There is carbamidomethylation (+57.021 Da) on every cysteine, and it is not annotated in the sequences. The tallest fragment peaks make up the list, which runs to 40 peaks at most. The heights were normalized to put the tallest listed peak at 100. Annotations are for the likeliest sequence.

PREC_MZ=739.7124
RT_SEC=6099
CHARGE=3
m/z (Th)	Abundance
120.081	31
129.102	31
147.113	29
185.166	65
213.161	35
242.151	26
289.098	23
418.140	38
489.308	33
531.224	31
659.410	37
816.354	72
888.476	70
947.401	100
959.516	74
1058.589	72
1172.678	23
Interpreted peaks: b8 = 947.401, y10 = 959.516, y11 = 1058.589, b7 = 816.354, y9 = 888.476, int VL-CO = 185.166, b3 = 418.140, y7 = 659.410, int VL = 213.161, y5 = 489.308, b4 = 531.224, y1-H2O = 129.102, y1 = 147.113, b2 = 289.098
Best candidate: CQELIDGMVLVANDGISAAIK
Match confidence: very high
Other candidates: none in contention
Backbone bonds with an ion: 11 of 20 | Protein's organism: Solanum lycopersicum | Precursor neutral mass: 2216.115 Da

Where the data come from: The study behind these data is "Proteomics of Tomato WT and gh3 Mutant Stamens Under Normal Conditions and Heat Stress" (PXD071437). Sample species: Solanum lycopersicum. Experimental condition: strain: Micro-Tom; material: stamens from 10 mm floral buds. The proteins were cleaved with trypsin. These spectra were measured on Q Exactive.